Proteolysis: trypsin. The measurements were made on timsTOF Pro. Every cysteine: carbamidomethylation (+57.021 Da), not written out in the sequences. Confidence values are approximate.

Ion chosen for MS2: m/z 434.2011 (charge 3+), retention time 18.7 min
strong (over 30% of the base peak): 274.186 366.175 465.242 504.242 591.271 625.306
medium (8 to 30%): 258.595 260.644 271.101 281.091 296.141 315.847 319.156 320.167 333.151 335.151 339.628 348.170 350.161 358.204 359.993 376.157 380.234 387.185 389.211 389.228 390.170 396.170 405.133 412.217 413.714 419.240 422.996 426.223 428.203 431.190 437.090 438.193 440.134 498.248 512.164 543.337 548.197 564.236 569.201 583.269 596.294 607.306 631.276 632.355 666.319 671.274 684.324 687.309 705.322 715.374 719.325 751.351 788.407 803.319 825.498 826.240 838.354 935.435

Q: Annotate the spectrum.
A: 274.186: y2 | 296.141: y5^2 | 348.170: b3-18 | 366.175: b3 | 389.211: y3 | 428.203: precursor-18^3 | 465.242: b4 | 504.242: y4 | 591.271: y5 | 596.294: b5 | 631.276: y6-17 | 687.309: y7-18 | 705.322: y7 | 935.435: y9

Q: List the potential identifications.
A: LDHVMGGSDDVR [0.99]

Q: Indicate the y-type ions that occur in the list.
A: y2, y3, y4, y5, y7 and y9.

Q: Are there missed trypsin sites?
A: No missed cleavages.

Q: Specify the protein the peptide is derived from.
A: DUF2891 domain-containing protein (CCNA_01256, A0A0H3C6W9), residues 27 to 38.